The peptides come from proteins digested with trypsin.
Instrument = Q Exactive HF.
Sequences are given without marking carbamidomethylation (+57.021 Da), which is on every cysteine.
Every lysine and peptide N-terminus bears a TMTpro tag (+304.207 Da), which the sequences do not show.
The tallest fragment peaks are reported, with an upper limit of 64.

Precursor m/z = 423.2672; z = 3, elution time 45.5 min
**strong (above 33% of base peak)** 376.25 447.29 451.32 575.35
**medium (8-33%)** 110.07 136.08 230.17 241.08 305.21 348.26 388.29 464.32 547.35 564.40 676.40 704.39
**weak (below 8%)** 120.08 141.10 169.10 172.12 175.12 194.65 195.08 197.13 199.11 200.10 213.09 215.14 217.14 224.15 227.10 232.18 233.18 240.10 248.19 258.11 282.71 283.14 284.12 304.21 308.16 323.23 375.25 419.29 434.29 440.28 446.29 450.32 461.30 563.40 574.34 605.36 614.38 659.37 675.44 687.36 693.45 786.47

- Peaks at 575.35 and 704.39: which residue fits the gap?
  The residue matching the gap of 129.04 is glutamate (E), residue mass 129.04.

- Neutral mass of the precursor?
  First m/z − 1.00728, then × 3: 1266.780 Da.

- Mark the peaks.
  451.32 y_1 +K; 564.40 y_2 +L; 282.71 y_2²⁺; 693.45 y_3 +E; 376.25 b_1 +A; 447.29 b_2 +A; 575.35 b_4 +GA; 704.39 b_5 +E; 434.29 y_1-NH3; 675.44 y_3-H2O; 348.26 a_1; 419.29 a_2; 547.35 a_4; 676.40 a_5; 200.10 internal AGA; 240.10 internal GAE-H2O; 258.11 internal GAE; 305.21 tag ion

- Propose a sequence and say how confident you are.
  AAGAELK, strong, 95%

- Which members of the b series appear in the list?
  b1, b2, b4 and b5.

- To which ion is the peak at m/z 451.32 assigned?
  Peak at m/z 451.32, assigned y_1: the last residue (K), charge 1+.

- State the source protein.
  Tankyrase 1 binding protein 1 (Tnks1bp1, D3ZF26), residues 697 to 703.